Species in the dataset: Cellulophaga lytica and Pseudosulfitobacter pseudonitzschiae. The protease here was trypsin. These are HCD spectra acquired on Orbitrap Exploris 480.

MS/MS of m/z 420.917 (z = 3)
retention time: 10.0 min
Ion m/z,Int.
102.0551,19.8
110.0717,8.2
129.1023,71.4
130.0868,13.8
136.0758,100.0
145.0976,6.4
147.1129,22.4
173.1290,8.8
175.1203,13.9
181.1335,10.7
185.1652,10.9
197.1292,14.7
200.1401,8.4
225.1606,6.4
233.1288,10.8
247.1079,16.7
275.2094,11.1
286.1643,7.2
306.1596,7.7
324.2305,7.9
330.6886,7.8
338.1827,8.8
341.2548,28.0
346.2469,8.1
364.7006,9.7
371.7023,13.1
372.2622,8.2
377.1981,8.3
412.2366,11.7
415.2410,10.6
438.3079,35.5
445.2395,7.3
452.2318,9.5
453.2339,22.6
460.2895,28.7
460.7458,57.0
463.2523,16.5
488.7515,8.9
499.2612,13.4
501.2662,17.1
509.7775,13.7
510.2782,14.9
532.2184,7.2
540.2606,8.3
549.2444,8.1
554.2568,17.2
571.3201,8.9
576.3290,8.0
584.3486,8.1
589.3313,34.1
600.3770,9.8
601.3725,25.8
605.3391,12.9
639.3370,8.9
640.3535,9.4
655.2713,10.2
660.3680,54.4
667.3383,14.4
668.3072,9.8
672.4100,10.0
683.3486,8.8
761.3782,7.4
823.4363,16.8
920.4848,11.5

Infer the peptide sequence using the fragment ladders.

The precursor ion at m/z 420.917 carries charge 3+, so its neutral mass is 1259.729 Da.

From a start of water plus a proton (19.018), the y ions read from the C-terminal end:
y1 147.1129: +128.0951 = K
y2 275.2094: +128.0965 = K
y3 346.2469: +71.0375 = A
y4 460.2895: +114.0426 = N
y5 589.3313: +129.0418 = E
y6 660.3680: +71.0367 = A
y7 823.4363: +163.0683 = Y
y8 920.4848: +97.0485 = P
From the end of the y ladder to the whole peptide (MH+): 340.25 = unidentified residues

The b ions, taken from the N-terminus, build up from a proton (1.007):
b? 341.2548: +340.2475 = unidentified residues
b? 438.3079: +97.0531 = P
b? 601.3725: +163.0646 = Y
b? 672.4100: +71.0375 = A

The steps fix [340.2475]PYAENAKK, where a mass stands for residues that they leave open.

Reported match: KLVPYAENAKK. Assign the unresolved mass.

KLV accounts for the 340.2475 gap (calc. 340.247).
Whole peptide: calculated 1259.724 Da, measured 1259.729.

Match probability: 99%
Peak annotations: 136.0758 [Y immonium] | 129.1023 [y1-H2O] | 460.7458 [y8++] | 660.3680 [y6] | 438.3079 [b4] | 589.3313 [y5] | 460.2895 [y4] | 341.2548 [b3] | 601.3725 [b5] | 147.1129 [y1] | 102.0551 [E immonium] | 823.4363 [y7] | 510.2782 [y9++] | 197.1292 [int VP] | 130.0868 [y1-NH3] | 920.4848 [y8] | 275.2094 [y2] | 415.2410 [precursor-NH3+++] | 672.4100 [b6] | 452.2318 [y8-NH3++] | 571.3201 [y5-H2O] | 200.1401 [int AK] | 346.2469 [y3] | 584.3486 [b5-NH3] | 324.2305 [b3-NH3] | 330.6886 [y6++] | 286.1643 [y5-H2O++] | 225.1606 [b2-NH3]